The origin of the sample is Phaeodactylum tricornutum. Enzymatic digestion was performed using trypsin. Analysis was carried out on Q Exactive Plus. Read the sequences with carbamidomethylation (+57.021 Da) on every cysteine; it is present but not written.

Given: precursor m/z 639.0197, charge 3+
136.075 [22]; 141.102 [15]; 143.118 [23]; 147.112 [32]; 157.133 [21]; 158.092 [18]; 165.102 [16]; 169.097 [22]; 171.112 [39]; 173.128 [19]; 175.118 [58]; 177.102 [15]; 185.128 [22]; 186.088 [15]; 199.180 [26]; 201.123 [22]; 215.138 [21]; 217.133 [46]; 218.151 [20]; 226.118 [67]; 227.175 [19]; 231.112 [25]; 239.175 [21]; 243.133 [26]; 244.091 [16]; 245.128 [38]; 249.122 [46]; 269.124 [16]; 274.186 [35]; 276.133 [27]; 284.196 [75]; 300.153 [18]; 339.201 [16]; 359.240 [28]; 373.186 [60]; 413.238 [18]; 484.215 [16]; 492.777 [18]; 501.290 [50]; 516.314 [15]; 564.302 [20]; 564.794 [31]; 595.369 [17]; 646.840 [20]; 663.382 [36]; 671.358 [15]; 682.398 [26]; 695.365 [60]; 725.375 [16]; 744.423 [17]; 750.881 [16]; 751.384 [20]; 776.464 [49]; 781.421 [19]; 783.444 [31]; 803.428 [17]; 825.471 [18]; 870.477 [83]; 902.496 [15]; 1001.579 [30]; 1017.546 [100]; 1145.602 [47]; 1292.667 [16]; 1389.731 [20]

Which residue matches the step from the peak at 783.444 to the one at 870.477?
Peak-to-peak difference 87.033; matches serine (S), residue mass 87.032.

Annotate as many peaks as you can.
y1: 175.118
y3: 359.240
y5: 595.369
y6: 682.398
y7: 783.444
y8: 870.477
y9: 1017.546
y10: 1145.602
y11: 1292.667
y11^2: 646.840
y12: 1389.731
y12^2: 695.365
b2: 171.112
b3: 284.196
y1-NH3: 158.092
y10-H2O^2: 564.302
y10-NH3^2: 564.794
y13-H2O^2: 750.881
a2: 143.118
internal AL-CO: 157.133
internal AL: 185.128
internal LL-CO: 199.180
internal LE-CO: 215.138
internal PF-CO: 217.133
internal LL: 227.175
internal LE: 243.133
internal PF: 245.128
internal FQ: 276.133
internal PFQ: 373.186
internal GLLE: 413.238
y13-H2O^2 M+1: 751.384

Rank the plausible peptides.
LGLLEPFQFSTSHVALR, confident, 99%